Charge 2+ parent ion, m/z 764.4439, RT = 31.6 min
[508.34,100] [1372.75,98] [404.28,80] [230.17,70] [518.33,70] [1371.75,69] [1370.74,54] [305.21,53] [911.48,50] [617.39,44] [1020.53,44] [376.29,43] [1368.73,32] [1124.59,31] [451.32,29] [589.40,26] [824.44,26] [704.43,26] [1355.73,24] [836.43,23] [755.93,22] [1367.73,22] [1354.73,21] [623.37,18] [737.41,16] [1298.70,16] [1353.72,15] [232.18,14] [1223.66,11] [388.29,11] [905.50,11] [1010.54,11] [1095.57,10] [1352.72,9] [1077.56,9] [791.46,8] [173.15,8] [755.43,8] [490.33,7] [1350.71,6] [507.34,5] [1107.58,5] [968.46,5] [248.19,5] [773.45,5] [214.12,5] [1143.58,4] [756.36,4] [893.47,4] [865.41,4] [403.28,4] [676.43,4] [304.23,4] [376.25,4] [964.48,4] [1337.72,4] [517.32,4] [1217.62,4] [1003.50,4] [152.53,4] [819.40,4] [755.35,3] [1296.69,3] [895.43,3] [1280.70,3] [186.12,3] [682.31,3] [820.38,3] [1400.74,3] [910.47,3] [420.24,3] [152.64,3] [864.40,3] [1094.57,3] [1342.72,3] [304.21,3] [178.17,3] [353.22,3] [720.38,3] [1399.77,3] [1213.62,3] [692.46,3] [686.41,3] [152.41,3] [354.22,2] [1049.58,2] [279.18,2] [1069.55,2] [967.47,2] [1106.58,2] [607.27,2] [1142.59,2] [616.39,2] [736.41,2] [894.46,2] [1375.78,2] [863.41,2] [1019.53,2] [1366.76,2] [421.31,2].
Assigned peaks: 451.32 [y1], 508.34 [y2], 623.37 [y3], 737.41 [y4], 824.44 [y5], 911.48 [y6], 1010.54 [y7], 1124.59 [y8], 404.28 [b1], 518.33 [b2], 617.39 [b3], 704.43 [b4], 791.46 [b5], 905.50 [b6], 1020.53 [b7], 1077.56 [b8], 720.38 [y4-NH3], 893.47 [y6-H2O], 1106.58 [y8-H2O], 686.41 [b4-H2O], 773.45 [b5-H2O], 1003.50 [b7-NH3], 376.29 [a1], 490.33 [a2], 589.40 [a3], 676.43 [a4], 755.43 [precursor-H2O^2], 755.93 [precursor-NH3^2], 186.12 [int. NV-CO], 214.12 [int. NV], 305.21 [tag ion]
Sequence: [TMTpro]-VNVSSNDGK[TMTpro]
Match confidence: fairly confident
Precursor error: +12.0 ppm | Bond coverage: 8 of 8 | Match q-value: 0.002 | Observed mass: 1526.873 Da | Residues whose order the peaks leave open: none

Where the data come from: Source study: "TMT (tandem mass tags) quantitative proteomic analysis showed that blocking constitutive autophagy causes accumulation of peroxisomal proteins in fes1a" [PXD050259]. Sample from Arabidopsis thaliana. Sample conditions: material: seedlings; medium: MS solid medium. Digested with trypsin. Acquisition: HCD on Q Exactive HF.